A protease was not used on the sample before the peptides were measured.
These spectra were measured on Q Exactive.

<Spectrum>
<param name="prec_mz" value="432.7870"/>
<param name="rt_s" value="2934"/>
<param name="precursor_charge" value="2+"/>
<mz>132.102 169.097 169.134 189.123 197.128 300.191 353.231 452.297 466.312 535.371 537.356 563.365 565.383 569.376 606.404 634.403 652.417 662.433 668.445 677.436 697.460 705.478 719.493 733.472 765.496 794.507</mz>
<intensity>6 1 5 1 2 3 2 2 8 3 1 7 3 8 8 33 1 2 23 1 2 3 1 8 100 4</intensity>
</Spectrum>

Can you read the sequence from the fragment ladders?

Taking the precursor at m/z 432.7870 with its charge of 2+, we get a neutral mass of 863.559 Da.

Reading the y ions from the C-terminus, with water plus a proton (19.018) as the start:
y1 132.102: +113.084 = L/I
y3 300.191: +168.089 = a gap that may be A + P (this step gives no order)
y5 569.376: +269.185 = a gap that may be L/I + R (this step gives no order)
y6 668.445: +99.069 = V
y7 765.496: +97.051 = P
Delta (MH+ - last y): 99.07 = V

The b-ion series, read from the N-terminus, with a start of 1.007 (one proton):
b2 197.128: +196.121 = a gap that may be P + V (this step gives no order)
b4 452.297: +255.169 = a gap that may be R + V (this step gives no order)
b5 565.383: +113.086 = L/I
b6 662.433: +97.050 = P
b7 733.472: +71.039 = A
Subtract the last b ion from the whole peptide (MH+, less water): 113.08 = L/I

b 452.297 plus y 569.376 differs from the neutral mass plus two protons by 156.10 = R

Match = VPVRLPAL, mass (calc.) = 863.559 Da. The steps do not tell L from I, so the letters chosen there are not shown by the ladders.

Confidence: 99%
Identified fragments:
ion	m/z
y1 +L	132.102
y3 +PA	300.191
y5 +RL	569.376
y6 +V	668.445
y7 +P	765.496
b2 +VP	197.128
b4 +VR	452.297
b5 +L	565.383
b6 +P	662.433
b7 +A	733.472
a2	169.134
a7	705.478
int. PA	169.097
int. PVR	353.231
int. PVRL	466.312
int. PVRLP	563.365
int. PVRLPA	634.403